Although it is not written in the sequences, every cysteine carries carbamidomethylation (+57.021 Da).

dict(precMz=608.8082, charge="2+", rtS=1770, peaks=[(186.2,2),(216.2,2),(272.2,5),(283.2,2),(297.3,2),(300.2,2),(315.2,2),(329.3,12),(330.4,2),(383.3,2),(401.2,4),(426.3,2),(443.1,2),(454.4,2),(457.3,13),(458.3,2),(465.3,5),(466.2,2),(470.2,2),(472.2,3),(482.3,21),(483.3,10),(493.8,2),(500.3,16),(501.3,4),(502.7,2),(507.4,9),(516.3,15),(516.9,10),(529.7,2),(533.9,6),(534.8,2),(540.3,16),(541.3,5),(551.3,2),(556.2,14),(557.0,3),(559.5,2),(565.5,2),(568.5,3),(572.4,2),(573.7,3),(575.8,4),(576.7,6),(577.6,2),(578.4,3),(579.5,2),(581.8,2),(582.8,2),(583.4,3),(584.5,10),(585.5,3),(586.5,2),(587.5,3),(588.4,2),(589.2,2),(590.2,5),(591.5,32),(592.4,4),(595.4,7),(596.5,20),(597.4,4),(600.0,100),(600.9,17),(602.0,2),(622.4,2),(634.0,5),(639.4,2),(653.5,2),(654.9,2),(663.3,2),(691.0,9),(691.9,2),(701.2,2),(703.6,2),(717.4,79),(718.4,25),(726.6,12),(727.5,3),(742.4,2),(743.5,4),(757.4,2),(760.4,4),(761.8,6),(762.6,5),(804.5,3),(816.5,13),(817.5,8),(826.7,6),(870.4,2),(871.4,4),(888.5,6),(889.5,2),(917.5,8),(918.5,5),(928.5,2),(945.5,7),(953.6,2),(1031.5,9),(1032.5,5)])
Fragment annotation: [(329.3, "y3"), (457.3, "y4"), (717.4, "y6"), (816.5, "y7"), (1031.5, "y9"), (516.3, "y9++"), (401.2, "b4"), (500.3, "b5"), (760.4, "b7"), (888.5, "b8"), (945.5, "b9"), (507.4, "y9-H2O++"), (482.3, "b5-H2O"), (595.4, "b6-H2O"), (743.5, "b7-NH3"), (871.4, "b8-NH3"), (928.5, "b9-NH3"), (472.2, "a5"), (600.0, "prec-H2O++"), (458.3, "y4 M+1"), (501.3, "b5 M+1"), (718.4, "y6 M+1"), (817.5, "y7 M+1"), (889.5, "b8 M+1"), (1032.5, "y9 M+1")]
What it could be:
1. GQNTVLM[Oxidation]QGPR (prob. 99%)
Cleavages seen: 6 of 10 | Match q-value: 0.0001 | Measured neutral mass: 1215.602 Da

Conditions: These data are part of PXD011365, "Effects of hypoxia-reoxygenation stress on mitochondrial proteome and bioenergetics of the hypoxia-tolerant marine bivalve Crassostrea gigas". The sample was sourced from Magallana gigas. Sample conditions: material: gill mitochondria; extract: phosphoprotein-enriched mitochondrial proteins. Digestion of the proteins employed trypsin. Fragmentation technique: CID. Fragment tolerance: 0.5 m/z.